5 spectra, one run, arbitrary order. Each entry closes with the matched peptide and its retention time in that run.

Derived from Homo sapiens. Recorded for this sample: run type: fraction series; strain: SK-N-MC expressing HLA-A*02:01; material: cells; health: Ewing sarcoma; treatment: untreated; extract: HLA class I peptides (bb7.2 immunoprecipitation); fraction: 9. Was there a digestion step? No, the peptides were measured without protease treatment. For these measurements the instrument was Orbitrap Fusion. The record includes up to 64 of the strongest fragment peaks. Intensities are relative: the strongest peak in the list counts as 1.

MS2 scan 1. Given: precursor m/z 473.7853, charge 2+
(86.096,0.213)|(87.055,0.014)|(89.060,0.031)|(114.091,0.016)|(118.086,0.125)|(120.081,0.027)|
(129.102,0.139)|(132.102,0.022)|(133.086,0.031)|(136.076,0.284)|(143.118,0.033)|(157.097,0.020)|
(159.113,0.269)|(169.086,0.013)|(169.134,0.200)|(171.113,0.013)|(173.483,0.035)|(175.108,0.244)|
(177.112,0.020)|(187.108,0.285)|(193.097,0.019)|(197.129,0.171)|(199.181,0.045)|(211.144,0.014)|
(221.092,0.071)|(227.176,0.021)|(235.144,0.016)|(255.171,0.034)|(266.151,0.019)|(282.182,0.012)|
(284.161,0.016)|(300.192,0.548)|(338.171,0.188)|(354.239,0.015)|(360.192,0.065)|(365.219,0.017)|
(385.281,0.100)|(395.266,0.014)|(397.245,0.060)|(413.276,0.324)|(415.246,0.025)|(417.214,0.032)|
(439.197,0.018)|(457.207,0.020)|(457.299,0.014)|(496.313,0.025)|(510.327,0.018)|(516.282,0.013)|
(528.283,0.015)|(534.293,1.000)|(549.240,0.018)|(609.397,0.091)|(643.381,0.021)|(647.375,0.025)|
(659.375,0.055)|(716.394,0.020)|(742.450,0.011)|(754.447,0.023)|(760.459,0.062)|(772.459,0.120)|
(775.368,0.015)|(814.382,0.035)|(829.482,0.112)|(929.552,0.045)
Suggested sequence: SVLIPVYGV
Confidence: 0.99
Annotation:
(86.096,0.213) immonium L/I|(87.055,0.014) n/a|(89.060,0.031) n/a|(114.091,0.016) n/a|(118.086,0.125) y1|(120.081,0.027) n/a|
(129.102,0.139) n/a|(132.102,0.022) n/a|(133.086,0.031) n/a|(136.076,0.284) immonium Y|(143.118,0.033) n/a|(157.097,0.020) y2-H2O|
(159.113,0.269) a2|(169.086,0.013) n/a|(169.134,0.200) internal PV-CO|(171.113,0.013) n/a|(173.483,0.035) n/a|(175.108,0.244) y2|
(177.112,0.020) n/a|(187.108,0.285) b2|(193.097,0.019) internal YG-CO|(197.129,0.171) internal PV|(199.181,0.045) internal LI-CO|(211.144,0.014) internal IP|
(221.092,0.071) internal YG|(227.176,0.021) internal LI|(235.144,0.016) n/a|(255.171,0.034) n/a|(266.151,0.019) n/a|(282.182,0.012) b3-H2O|
(284.161,0.016) n/a|(300.192,0.548) b3|(338.171,0.188) y3|(354.239,0.015) n/a|(360.192,0.065) internal PVY|(365.219,0.017) n/a|
(385.281,0.100) a4|(395.266,0.014) b4-H2O|(397.245,0.060) n/a|(413.276,0.324) b4|(415.246,0.025) n/a|(417.214,0.032) internal PVYG|
(439.197,0.018) n/a|(457.207,0.020) n/a|(457.299,0.014) n/a|(496.313,0.025) n/a|(510.327,0.018) b5|(516.282,0.013) n/a|
(528.283,0.015) n/a|(534.293,1.000) y5|(549.240,0.018) n/a|(609.397,0.091) b6|(643.381,0.021) n/a|(647.375,0.025) y6|
(659.375,0.055) n/a|(716.394,0.020) n/a|(742.450,0.011) n/a|(754.447,0.023) b7-H2O|(760.459,0.062) y7|(772.459,0.120) b7|
(775.368,0.015) n/a|(814.382,0.035) n/a|(829.482,0.112) b8|(929.552,0.045) n/a
RT: 95.9 min

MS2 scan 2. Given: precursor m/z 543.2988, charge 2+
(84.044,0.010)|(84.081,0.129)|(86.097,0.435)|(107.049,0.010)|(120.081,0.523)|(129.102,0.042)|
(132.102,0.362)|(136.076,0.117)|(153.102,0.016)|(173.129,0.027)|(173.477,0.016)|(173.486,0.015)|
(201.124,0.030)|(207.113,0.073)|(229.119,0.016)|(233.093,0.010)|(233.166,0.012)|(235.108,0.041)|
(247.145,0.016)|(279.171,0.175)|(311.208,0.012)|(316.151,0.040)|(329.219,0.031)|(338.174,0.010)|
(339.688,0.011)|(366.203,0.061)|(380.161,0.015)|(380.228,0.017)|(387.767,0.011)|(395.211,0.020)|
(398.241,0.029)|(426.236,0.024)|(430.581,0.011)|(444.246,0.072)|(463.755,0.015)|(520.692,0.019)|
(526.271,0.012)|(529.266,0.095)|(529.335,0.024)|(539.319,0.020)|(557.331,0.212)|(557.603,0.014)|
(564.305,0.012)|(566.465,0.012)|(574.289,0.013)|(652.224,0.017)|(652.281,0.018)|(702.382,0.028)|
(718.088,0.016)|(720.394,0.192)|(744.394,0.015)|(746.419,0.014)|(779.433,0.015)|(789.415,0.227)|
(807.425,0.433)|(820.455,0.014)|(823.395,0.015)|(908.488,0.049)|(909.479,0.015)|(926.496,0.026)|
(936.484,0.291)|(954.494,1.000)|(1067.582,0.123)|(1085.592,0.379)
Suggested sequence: KSLDIYSFI
Confidence: 0.99
Annotation:
(84.044,0.010) n/a|(84.081,0.129) immonium K-NH3|(86.097,0.435) immonium L/I|(107.049,0.010) n/a|(120.081,0.523) immonium F|(129.102,0.042) n/a|
(132.102,0.362) y1|(136.076,0.117) immonium Y|(153.102,0.016) n/a|(173.129,0.027) internal SL-CO|(173.477,0.016) n/a|(173.486,0.015) n/a|
(201.124,0.030) internal SL|(207.113,0.073) internal SF-CO|(229.119,0.016) internal LD|(233.093,0.010) n/a|(233.166,0.012) n/a|(235.108,0.041) internal SF|
(247.145,0.016) n/a|(279.171,0.175) y2|(311.208,0.012) b3-H2O|(316.151,0.040) internal SLD|(329.219,0.031) b3|(338.174,0.010) n/a|
(339.688,0.011) n/a|(366.203,0.061) y3|(380.161,0.015) n/a|(380.228,0.017) n/a|(387.767,0.011) n/a|(395.211,0.020) b7-H2O 2+|
(398.241,0.029) n/a|(426.236,0.024) b4-H2O|(430.581,0.011) n/a|(444.246,0.072) b4|(463.755,0.015) n/a|(520.692,0.019) n/a|
(526.271,0.012) n/a|(529.266,0.095) y4|(529.335,0.024) a5|(539.319,0.020) b5-H2O|(557.331,0.212) b5|(557.603,0.014) n/a|
(564.305,0.012) n/a|(566.465,0.012) n/a|(574.289,0.013) n/a|(652.224,0.017) n/a|(652.281,0.018) n/a|(702.382,0.028) b6-H2O|
(718.088,0.016) n/a|(720.394,0.192) b6|(744.394,0.015) n/a|(746.419,0.014) n/a|(779.433,0.015) a7|(789.415,0.227) b7-H2O|
(807.425,0.433) b7|(820.455,0.014) n/a|(823.395,0.015) n/a|(908.488,0.049) n/a|(909.479,0.015) n/a|(926.496,0.026) a8|
(936.484,0.291) b8-H2O|(954.494,1.000) b8|(1067.582,0.123) n/a|(1085.592,0.379) prec
RT: 91.1 min

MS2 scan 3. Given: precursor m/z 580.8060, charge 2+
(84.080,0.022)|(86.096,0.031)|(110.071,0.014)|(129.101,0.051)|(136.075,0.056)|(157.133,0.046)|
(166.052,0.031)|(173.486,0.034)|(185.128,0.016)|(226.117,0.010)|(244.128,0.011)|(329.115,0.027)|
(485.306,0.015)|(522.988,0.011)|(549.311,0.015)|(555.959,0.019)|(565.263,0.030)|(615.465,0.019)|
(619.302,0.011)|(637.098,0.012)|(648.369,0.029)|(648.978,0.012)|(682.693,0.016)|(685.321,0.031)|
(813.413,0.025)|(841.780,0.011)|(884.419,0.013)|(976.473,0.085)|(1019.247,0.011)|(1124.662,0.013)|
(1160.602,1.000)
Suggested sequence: ALYKDKIYM[Oxidation]
Confidence: 0.99
Annotation:
(84.080,0.022) immonium K-NH3|(86.096,0.031) immonium L/I|(110.071,0.014) n/a|(129.101,0.051) n/a|(136.075,0.056) immonium Y|(157.133,0.046) a2|
(166.052,0.031) y1|(173.486,0.034) n/a|(185.128,0.016) b2|(226.117,0.010) n/a|(244.128,0.011) n/a|(329.115,0.027) y2|
(485.306,0.015) internal KDKI|(522.988,0.011) n/a|(549.311,0.015) n/a|(555.959,0.019) n/a|(565.263,0.030) n/a|(615.465,0.019) n/a|
(619.302,0.011) n/a|(637.098,0.012) n/a|(648.369,0.029) n/a|(648.978,0.012) n/a|(682.693,0.016) n/a|(685.321,0.031) y5|
(813.413,0.025) y6|(841.780,0.011) n/a|(884.419,0.013) n/a|(976.473,0.085) y7|(1019.247,0.011) n/a|(1124.662,0.013) n/a|
(1160.602,1.000) prec
RT: 36.0 min

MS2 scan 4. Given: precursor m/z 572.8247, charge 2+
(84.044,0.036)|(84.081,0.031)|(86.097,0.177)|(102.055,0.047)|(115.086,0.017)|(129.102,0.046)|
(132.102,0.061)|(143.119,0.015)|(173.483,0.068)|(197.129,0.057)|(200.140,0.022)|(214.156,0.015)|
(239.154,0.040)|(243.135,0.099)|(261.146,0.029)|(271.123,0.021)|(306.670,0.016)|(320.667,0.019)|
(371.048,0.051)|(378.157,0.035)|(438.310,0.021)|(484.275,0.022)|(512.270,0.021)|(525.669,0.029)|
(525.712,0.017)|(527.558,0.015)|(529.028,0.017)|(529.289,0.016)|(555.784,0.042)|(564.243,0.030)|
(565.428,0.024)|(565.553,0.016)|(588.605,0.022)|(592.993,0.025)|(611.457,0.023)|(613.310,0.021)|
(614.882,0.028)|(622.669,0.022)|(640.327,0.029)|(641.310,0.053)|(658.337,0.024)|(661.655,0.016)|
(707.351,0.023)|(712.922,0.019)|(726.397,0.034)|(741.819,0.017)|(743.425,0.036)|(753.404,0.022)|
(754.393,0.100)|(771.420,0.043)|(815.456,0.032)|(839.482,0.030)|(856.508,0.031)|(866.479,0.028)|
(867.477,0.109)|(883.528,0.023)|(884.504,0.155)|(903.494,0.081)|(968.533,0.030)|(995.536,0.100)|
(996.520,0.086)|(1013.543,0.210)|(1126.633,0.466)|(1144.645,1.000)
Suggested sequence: QLMRELLEL
Confidence: 0.99
Annotation:
(84.044,0.036) immonium E-H2O|(84.081,0.031) n/a|(86.097,0.177) immonium L/I|(102.055,0.047) immonium E|(115.086,0.017) n/a|(129.102,0.046) n/a|
(132.102,0.061) y1|(143.119,0.015) n/a|(173.483,0.068) n/a|(197.129,0.057) n/a|(200.140,0.022) n/a|(214.156,0.015) a2|
(239.154,0.040) n/a|(243.135,0.099) y2-H2O|(261.146,0.029) y2|(271.123,0.021) n/a|(306.670,0.016) n/a|(320.667,0.019) b5-H2O 2+|
(371.048,0.051) n/a|(378.157,0.035) n/a|(438.310,0.021) n/a|(484.275,0.022) n/a|(512.270,0.021) b4-NH3|(525.669,0.029) n/a|
(525.712,0.017) n/a|(527.558,0.015) n/a|(529.028,0.017) n/a|(529.289,0.016) b4|(555.784,0.042) n/a|(564.243,0.030) n/a|
(565.428,0.024) n/a|(565.553,0.016) n/a|(588.605,0.022) n/a|(592.993,0.025) n/a|(611.457,0.023) n/a|(613.310,0.021) n/a|
(614.882,0.028) n/a|(622.669,0.022) n/a|(640.327,0.029) b5-H2O|(641.310,0.053) b5-NH3|(658.337,0.024) b5|(661.655,0.016) n/a|
(707.351,0.023) n/a|(712.922,0.019) n/a|(726.397,0.034) n/a|(741.819,0.017) n/a|(743.425,0.036) a6|(753.404,0.022) b6-H2O|
(754.393,0.100) b6-NH3|(771.420,0.043) b6|(815.456,0.032) n/a|(839.482,0.030) n/a|(856.508,0.031) a7|(866.479,0.028) n/a|
(867.477,0.109) b7-NH3|(883.528,0.023) n/a|(884.504,0.155) b7|(903.494,0.081) y7|(968.533,0.030) n/a|(995.536,0.100) b8-H2O|
(996.520,0.086) b8-NH3|(1013.543,0.210) b8|(1126.633,0.466) n/a|(1144.645,1.000) prec
RT: 89.4 min

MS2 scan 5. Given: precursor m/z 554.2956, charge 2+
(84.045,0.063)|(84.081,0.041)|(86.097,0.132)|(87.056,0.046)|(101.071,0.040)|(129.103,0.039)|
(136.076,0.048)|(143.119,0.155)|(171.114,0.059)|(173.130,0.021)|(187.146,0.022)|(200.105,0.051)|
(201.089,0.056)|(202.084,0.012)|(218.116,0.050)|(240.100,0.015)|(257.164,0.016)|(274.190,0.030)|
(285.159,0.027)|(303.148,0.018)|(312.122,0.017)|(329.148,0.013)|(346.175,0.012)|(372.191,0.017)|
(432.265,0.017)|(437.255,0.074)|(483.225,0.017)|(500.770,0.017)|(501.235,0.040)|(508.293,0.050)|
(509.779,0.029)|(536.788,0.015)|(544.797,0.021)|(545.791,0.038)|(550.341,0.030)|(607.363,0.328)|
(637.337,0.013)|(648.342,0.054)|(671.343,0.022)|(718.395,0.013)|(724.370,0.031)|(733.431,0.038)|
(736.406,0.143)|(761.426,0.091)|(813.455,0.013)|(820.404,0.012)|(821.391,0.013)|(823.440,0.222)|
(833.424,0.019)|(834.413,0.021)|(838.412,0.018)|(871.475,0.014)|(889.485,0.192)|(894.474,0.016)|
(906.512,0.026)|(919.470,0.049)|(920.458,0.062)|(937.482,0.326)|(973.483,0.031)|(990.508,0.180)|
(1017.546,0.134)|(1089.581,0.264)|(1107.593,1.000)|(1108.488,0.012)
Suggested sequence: GLNSEGLYRV
Confidence: 0.99
Annotation:
(84.045,0.063) immonium E-H2O|(84.081,0.041) n/a|(86.097,0.132) immonium L/I|(87.056,0.046) immonium N|(101.071,0.040) n/a|(129.103,0.039) n/a|
(136.076,0.048) immonium Y|(143.119,0.155) a2|(171.114,0.059) b2|(173.130,0.021) n/a|(187.146,0.022) n/a|(200.105,0.051) n/a|
(201.089,0.056) n/a|(202.084,0.012) internal NS|(218.116,0.050) n/a|(240.100,0.015) n/a|(257.164,0.016) a3|(274.190,0.030) y2|
(285.159,0.027) b3|(303.148,0.018) n/a|(312.122,0.017) n/a|(329.148,0.013) n/a|(346.175,0.012) n/a|(372.191,0.017) b4|
(432.265,0.017) n/a|(437.255,0.074) y3|(483.225,0.017) b5-H2O|(500.770,0.017) n/a|(501.235,0.040) b5|(508.293,0.050) n/a|
(509.779,0.029) n/a|(536.788,0.015) n/a|(544.797,0.021) n/a|(545.791,0.038) prec-NH3 2+|(550.341,0.030) y4|(607.363,0.328) y5|
(637.337,0.013) n/a|(648.342,0.054) n/a|(671.343,0.022) b7|(718.395,0.013) y6-H2O|(724.370,0.031) n/a|(733.431,0.038) n/a|
(736.406,0.143) y6|(761.426,0.091) n/a|(813.455,0.013) n/a|(820.404,0.012) n/a|(821.391,0.013) n/a|(823.440,0.222) y7|
(833.424,0.019) n/a|(834.413,0.021) b8|(838.412,0.018) n/a|(871.475,0.014) n/a|(889.485,0.192) n/a|(894.474,0.016) n/a|
(906.512,0.026) n/a|(919.470,0.049) y8-H2O|(920.458,0.062) y8-NH3|(937.482,0.326) y8|(973.483,0.031) b9-NH3|(990.508,0.180) b9|
(1017.546,0.134) n/a|(1089.581,0.264) n/a|(1107.593,1.000) prec|(1108.488,0.012) n/a
RT: 54.1 min